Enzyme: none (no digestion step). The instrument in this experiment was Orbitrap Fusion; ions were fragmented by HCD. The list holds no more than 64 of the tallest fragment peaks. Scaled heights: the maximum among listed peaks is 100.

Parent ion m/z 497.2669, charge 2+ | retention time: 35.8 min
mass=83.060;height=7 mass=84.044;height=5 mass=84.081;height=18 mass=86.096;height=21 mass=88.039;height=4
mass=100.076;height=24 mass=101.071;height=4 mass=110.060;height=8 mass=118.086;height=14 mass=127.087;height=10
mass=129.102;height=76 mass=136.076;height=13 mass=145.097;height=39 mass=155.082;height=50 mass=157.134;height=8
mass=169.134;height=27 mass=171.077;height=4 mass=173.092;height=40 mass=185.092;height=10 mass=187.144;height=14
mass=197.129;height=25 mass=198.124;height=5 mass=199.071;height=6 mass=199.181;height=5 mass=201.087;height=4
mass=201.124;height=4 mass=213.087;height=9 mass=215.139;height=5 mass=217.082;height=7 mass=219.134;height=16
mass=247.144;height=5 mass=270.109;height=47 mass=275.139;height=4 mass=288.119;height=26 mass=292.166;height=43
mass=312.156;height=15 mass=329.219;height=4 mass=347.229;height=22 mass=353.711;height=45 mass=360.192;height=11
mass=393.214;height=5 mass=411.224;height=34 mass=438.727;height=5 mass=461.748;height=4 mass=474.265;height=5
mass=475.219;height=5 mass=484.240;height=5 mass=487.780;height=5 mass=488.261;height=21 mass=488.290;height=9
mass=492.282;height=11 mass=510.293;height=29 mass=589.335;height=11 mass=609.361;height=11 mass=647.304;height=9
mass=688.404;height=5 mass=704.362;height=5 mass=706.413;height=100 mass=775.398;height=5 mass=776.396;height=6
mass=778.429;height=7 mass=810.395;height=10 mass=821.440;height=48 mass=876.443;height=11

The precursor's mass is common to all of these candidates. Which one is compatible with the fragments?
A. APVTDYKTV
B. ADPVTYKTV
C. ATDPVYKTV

C

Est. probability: 99%
What each peak is: 118.086 = y1, 219.134 = y2, 347.229 = y3, 510.293 = y4, 609.361 = y5, 706.413 = y6, 353.711 = y6++, 821.440 = y7, 411.224 = y7++, 461.748 = y8++, 173.092 = b2, 288.119 = b3, 484.240 = b5, 647.304 = b6, 775.398 = b7, 876.443 = b8, 438.727 = b8++, 100.076 = y1-H2O, 201.124 = y2-H2O, 329.219 = y3-H2O, 492.282 = y4-H2O, 688.404 = y6-H2O, 155.082 = b2-H2O, 270.109 = b3-H2O, 145.097 = a2, 488.261 = prec-H2O++, 169.134 = int PV-CO, 185.092 = int DP-CO, 197.129 = int PV, 199.071 = int TD-H2O, 213.087 = int DP, 217.082 = int TD, 292.166 = int YK, 312.156 = int DPV, 360.192 = int PVY, 393.214 = int YKT, 475.219 = int DPVY, 488.290 = int PVYK, 589.335 = int PVYKT, 84.081 = imm. K-NH3, 88.039 = imm. D, 136.076 = imm. Y